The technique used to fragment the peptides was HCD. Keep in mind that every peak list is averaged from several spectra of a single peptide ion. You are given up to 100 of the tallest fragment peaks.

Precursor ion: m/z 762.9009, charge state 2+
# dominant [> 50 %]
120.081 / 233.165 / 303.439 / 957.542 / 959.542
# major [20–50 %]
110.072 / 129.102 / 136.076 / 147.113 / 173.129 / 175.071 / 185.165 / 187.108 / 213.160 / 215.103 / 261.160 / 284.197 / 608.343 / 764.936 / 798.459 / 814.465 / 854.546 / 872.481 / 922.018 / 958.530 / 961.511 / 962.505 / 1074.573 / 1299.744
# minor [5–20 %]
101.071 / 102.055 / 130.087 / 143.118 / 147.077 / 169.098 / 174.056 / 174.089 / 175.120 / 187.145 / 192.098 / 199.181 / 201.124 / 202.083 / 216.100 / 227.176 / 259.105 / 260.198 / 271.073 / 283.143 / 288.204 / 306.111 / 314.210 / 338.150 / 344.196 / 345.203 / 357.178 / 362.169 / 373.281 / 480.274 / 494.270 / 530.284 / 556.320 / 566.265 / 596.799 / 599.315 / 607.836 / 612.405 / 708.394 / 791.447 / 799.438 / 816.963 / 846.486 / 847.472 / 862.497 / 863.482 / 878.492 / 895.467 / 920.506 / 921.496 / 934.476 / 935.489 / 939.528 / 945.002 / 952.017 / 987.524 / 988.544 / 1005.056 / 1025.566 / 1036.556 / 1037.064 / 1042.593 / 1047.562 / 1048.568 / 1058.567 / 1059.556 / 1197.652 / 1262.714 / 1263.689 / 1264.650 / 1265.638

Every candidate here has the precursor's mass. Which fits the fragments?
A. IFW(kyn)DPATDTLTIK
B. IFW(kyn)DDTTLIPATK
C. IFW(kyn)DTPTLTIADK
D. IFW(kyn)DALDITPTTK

It's A: IFW(kyn)DPATDTLTIK.

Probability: 0.99
What each peak is:
120.081 → imm F
129.102 → y1-H2O
130.087 → y1-NH3
147.113 → y1
233.165 → a2
260.198 → y2
261.160 → b2
480.274 → y9 2+
566.265 → b4
599.315 → PATDTL internal
791.447 → y7
862.497 → y8
959.542 → y9
1074.573 → y10
1264.650 → y11
1265.638 → y11 13C